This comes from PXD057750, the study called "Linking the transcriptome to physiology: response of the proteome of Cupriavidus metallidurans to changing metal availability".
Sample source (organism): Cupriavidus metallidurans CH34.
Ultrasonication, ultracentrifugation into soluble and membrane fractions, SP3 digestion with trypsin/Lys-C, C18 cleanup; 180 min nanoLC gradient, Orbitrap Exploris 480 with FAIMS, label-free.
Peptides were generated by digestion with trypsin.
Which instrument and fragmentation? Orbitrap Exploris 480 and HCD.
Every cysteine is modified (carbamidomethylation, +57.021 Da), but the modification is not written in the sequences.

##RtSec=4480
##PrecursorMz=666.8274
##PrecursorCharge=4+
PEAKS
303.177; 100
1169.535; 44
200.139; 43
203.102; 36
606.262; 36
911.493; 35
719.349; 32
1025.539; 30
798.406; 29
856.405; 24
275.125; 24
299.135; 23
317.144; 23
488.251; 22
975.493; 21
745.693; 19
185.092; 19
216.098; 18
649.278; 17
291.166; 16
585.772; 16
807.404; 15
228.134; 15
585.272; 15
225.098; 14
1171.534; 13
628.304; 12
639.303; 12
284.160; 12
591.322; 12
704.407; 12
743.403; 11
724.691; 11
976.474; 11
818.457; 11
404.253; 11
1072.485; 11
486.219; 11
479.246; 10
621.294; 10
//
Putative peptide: TTNLPVSHGIINM(ox)TPTDHLGMDQR
Reliability: confident, 99%
Mods: oxidation on M13; Chemical formula: C111H182N34O38S2; Monoisotopic mass: 2663.2796 Da; Mass error: +0.3 ppm; Intensity explained: 68%; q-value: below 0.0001; Protein: ABC-type transporter, periplasmic component (Rmet_3513, Q1LHJ1); Location: 343-366; Neutral mass: 2663.280 Da
Interpreted peaks:
185.092,b2-H2O+
200.139,NL-CO internal
203.102,b2+
216.098,TN internal
225.098,SH internal
228.134,NL internal
275.125,y4++
284.160,PVS internal
299.135,b3-H2O+
303.177,y2+
317.144,b3+
486.219,y8++
488.251,IINM(ox) internal
585.272,y10++
585.772,y10++ isotope
591.322,PVSHGI internal
606.262,y5+
621.294,PTDHLG internal
719.349,y6+
745.693,y20+++
856.405,y7+
1072.485,y9+
1169.535,y10+
Apparently also in the isolation window: AIRDGDLGLNPATM(ox)GDVIR, 3+, precursor 667.35. Ions: b6+ 628.304, b8+ 798.406, y7+ 807.404, b9+ 911.493, y9+ 975.493, b10+ 1025.539